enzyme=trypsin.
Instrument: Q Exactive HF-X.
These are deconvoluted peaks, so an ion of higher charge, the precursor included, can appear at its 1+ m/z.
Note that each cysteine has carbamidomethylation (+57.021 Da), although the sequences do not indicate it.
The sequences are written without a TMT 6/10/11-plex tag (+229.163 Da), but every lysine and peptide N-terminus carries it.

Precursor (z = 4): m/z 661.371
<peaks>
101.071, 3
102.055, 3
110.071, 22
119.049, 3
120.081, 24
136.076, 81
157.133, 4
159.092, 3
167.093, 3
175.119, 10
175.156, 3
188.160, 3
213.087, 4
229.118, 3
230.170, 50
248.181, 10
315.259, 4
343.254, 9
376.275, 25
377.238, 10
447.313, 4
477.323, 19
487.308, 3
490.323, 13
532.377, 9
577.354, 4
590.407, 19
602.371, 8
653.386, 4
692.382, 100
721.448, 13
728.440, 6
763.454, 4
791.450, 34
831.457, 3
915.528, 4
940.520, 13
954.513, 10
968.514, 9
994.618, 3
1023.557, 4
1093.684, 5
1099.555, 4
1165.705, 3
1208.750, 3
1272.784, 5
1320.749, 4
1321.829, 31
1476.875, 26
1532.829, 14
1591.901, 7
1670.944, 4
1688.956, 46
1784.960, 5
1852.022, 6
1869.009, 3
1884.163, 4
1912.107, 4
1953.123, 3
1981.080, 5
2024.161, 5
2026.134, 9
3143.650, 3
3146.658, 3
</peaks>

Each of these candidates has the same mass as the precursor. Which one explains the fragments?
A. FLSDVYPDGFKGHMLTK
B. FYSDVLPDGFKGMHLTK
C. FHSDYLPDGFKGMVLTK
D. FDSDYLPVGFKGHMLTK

A fits best. A count of matched b and y ions gives 17 for A, 11 for B, 4 for C and 9 for D.

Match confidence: confident
Peak identities: 110.07 [immonium H], 120.08 [immonium F], 136.08 [immonium Y], 213.09 [int(PD)], 230.17 [tag ion], 376.28 [y1], 377.24 [b1], 477.32 [y2], 490.32 [b2], 577.35 [b3], 590.41 [y3], 692.38 [b4], 721.45 [y4], 763.45 [a5], 791.45 [b5], 831.46 [int(PDGFKG)], 915.53 [y6], 954.51 [b6], 1272.78 [y7], 1476.88 [y9], 1591.90 [y10], 1670.94 [y11-H2O], 1688.96 [y11], 1784.96 [b12], 1852.02 [y12]